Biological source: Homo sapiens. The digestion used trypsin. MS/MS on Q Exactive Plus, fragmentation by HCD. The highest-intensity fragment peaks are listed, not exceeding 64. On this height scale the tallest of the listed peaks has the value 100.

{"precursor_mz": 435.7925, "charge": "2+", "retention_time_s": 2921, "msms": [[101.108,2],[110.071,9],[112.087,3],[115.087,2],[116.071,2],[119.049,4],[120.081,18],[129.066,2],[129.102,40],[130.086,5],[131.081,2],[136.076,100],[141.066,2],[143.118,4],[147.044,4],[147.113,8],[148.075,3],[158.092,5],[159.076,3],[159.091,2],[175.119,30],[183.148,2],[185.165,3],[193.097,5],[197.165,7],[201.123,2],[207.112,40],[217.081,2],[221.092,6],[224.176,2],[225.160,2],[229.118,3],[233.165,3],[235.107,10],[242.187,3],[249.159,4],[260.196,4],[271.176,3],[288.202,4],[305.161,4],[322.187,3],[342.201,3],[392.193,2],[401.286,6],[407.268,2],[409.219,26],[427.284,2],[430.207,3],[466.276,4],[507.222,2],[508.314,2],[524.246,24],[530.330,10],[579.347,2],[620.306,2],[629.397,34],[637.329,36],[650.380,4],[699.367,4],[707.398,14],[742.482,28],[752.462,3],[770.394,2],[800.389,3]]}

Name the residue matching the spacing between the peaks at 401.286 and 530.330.
Spacing 129.044 -> glutamate (E), residue mass 129.043.

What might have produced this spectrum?
1. KLVELLR - 95%

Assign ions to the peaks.
ion	m/z
a1	101.108
imm. R-NH3	112.087
y1-NH3	158.092
y1	175.119
b2-H2O	224.176
b2-NH3	225.160
b2	242.187
y2-NH3	271.176
y2	288.202
int. LVE	342.201
y3	401.286
y4	530.330
y5	629.397
y6	742.482

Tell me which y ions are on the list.
y1, y2, y3, y4, y5 and y6.

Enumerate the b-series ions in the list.
b2.

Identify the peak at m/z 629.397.
m/z 629.397, ion y5, the last 5 residues (VELLR), charge 1+.